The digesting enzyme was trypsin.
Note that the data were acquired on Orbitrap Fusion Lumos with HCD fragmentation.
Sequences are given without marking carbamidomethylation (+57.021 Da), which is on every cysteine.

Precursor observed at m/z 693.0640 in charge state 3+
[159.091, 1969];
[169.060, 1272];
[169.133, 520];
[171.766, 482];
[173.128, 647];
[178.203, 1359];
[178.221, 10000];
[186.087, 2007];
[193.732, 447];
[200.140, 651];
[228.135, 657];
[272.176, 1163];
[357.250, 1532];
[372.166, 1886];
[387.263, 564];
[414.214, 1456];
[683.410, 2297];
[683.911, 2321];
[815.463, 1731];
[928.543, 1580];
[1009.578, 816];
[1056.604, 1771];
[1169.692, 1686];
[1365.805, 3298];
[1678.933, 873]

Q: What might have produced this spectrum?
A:
* GQWINLPVLQLTK[GG]DPLK | very high

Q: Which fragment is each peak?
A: 357.250: y3, 815.463: y6, 928.543: y7, 1056.604: y8, 1169.692: y9, 1365.805: y11, 683.410: y11 2+, 186.087: b2, 372.166: b3, 169.060: b2-NH3, 200.140: int. IN-CO, 228.135: int. IN, 414.214: int. WIN, 159.091: Imm-W, 683.911: y11 2+ iso1

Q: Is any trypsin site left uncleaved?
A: No.

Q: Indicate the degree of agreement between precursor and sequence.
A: The theoretical value, m/z 693.0650, yields a relative error of -1.4 ppm.